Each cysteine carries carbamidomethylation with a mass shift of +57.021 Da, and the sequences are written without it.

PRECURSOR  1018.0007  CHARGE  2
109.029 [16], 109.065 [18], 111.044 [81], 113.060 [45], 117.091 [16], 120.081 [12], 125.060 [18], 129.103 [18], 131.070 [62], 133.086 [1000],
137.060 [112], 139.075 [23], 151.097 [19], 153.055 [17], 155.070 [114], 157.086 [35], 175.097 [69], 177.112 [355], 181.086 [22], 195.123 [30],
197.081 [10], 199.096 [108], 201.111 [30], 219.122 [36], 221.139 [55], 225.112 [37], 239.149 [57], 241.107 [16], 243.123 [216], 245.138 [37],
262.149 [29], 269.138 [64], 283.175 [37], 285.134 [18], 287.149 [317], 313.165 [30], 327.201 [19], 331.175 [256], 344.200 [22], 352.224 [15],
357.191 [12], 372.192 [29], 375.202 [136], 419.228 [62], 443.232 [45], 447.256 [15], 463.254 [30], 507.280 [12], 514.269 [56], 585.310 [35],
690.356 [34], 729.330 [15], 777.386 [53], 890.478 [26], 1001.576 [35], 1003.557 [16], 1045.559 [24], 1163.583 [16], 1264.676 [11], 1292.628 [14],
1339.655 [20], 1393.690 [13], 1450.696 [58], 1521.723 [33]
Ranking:
1. TIVEGNDISEWMLPFQR - uncertain
Observed mass: 2033.987 Da
Fragment annotation:
b7 729.330
imm F 120.081

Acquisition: The sample was obtained from Escherichia coli. The sample: strain: chi1488 (minicell-producing); material: minicells (cell poles); extract: anti-GFP pull-down of MS2-GFP-bound RNA, on-bead tryptic digest. Protein digestion was performed with trypsin. Instrument of acquisition: Q Exactive Plus. Charge deconvolution was applied to those fragments whose charge was readable.